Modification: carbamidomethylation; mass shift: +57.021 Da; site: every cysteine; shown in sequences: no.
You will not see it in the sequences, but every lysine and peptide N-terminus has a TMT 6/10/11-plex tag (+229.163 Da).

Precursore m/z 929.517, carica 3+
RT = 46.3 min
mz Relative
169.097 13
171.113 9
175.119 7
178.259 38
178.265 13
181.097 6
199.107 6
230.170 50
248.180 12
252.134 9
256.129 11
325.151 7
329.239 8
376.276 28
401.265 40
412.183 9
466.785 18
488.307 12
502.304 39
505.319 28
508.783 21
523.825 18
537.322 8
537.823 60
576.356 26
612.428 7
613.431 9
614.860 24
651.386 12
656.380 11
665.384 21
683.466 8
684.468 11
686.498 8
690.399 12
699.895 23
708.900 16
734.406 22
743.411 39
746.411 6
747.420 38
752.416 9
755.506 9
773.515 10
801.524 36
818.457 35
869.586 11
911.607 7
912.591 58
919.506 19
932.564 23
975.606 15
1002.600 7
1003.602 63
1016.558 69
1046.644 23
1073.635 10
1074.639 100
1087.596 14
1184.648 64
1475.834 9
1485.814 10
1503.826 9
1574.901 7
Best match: VKDMAAPGTSSVPAPTAGNAEK
Estimated confidence: firm, 99%
Bond coverage: 20 of 21; Measured neutral mass: 2785.529 Da
Assignments: AP internal = 169.097, PT-CO internal = 171.113, PT-H2O internal = 181.097, PT internal = 199.107, whole tag = 230.170, PGT internal = 256.129, b1 = 329.239, y1 = 376.276, b3^2 = 401.265, b4^2 = 466.785, b5^2 = 502.304, y2 = 505.319, y8^2 = 508.783, b6^2 = 537.823, y3 = 576.356, b8^2 = 614.860, b9-H2O^2 = 656.380, b9^2 = 665.384, b2 = 686.498, y4 = 690.399, b10-H2O^2 = 699.895, b10^2 = 708.900, b11-H2O^2 = 743.411, y5 = 747.420, b11^2 = 752.416, b3 = 801.524, y6 = 818.457, y7 = 919.506, b4 = 932.564, a5 = 975.606, b5 = 1003.602, y8 = 1016.558, a6 = 1046.644, b6 = 1074.639, y9 = 1087.596, y10 = 1184.648, a11 = 1475.834, b11-H2O = 1485.814, b11 = 1503.826

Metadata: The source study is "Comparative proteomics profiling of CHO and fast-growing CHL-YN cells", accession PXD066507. Source organism: Cricetulus griseus. Experimental condition: tmt channels: CHO-K1-IgG cells, CHL-YN-IgG cells, lung tissue (triplicates); fraction: 12. Digest: trypsin. Acquisition: HCD on Orbitrap Fusion Lumos.